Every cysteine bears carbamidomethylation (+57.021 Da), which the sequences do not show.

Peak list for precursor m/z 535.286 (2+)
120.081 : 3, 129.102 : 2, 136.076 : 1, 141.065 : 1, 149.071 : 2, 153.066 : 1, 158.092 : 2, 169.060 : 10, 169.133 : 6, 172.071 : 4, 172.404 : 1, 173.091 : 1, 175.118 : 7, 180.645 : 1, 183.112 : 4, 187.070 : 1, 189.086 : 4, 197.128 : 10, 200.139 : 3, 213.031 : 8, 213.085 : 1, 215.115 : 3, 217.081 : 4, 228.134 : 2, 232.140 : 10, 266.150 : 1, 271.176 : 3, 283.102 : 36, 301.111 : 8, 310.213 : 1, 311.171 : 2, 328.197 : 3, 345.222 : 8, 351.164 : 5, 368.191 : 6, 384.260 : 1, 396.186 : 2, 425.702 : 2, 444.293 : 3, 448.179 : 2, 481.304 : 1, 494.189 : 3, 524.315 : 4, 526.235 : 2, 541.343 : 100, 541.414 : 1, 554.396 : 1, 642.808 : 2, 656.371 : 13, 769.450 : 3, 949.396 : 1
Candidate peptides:
1) EGNLDPVIGR, 99%
Theoretical neutral mass: 1068.5564 Da
Share of listed intensity explained: 79%
Backbone bonds with an ion: 8 of 9
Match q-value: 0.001
Measured neutral mass: 1068.557 Da
Matched peaks: y1-NH3 (158.092), b2-H2O (169.060), internal-PV-CO (169.133), internal-GN (172.071), y1 (175.118), b2 (187.070), internal-PV (197.128), internal-NL-CO (200.139), internal-DP (213.085), y2-NH3 (215.115), internal-NL (228.134), y2 (232.140), y5++ (271.176), b3-H2O (283.102), b3 (301.111), internal-PVI (310.213), y3-NH3 (328.197), y3 (345.222), b4-H2O (396.186), y4 (444.293), y5-NH3 (524.315), y5 (541.343), y6 (656.371), y7 (769.450)

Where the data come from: The protein sample was treated with trypsin for digestion. Analysis was carried out on Q Exactive. Peaks come from MaxQuant's processed lists, in which most multiply charged fragments are given as 1+.